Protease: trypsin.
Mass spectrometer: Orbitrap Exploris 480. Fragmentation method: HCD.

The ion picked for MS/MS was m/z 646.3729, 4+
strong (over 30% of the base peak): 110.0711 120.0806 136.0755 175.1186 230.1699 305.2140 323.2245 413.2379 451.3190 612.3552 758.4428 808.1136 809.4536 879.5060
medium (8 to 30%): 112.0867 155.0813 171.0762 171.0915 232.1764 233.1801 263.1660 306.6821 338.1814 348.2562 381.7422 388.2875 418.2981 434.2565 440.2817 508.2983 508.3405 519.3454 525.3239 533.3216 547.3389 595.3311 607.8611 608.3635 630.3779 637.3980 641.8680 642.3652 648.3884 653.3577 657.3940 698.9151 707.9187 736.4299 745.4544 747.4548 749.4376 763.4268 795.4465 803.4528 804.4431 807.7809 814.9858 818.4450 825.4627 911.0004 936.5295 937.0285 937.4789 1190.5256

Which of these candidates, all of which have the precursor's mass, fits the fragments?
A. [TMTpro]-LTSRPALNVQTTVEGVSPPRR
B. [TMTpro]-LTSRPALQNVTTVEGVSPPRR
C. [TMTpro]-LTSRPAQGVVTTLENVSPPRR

The answer is C, [TMTpro]-LTSRPAQGVVTTLENVSPPRR. Matched b and y ion counts: 11 for A, 11 for B and 19 for C.

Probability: 99%
Fragment annotation: 175.1186 y1 | 525.3239 y4 | 263.1660 y4++ | 612.3552 y5 | 306.6821 y5++ | 825.4627 y7 | 413.2379 y7++ | 911.0004 y17++ | 418.2981 b1 | 519.3454 b2 | 381.7422 b4++ | 607.8611 b9++ | 657.3940 b10++ | 707.9187 b11++ | 758.4428 b12++ | 814.9858 b13++ | 879.5060 b14++ | 936.5295 b15++ | 803.4528 b20+++ | 508.2983 y4-NH3 | 595.3311 y5-NH3 | 937.4789 y8-NH3 | 818.4450 y15-NH3++ | 745.4544 b4-NH3 | 648.3884 b10-H2O++ | 698.9151 b11-H2O++ | 749.4376 b12-H2O++ | 641.8680 precursor-H2O++++ | 112.0867 Imm-R-NH3 | 305.2140 cleaved tag | 608.3635 b9++ M+1 | 937.0285 b15++ M+1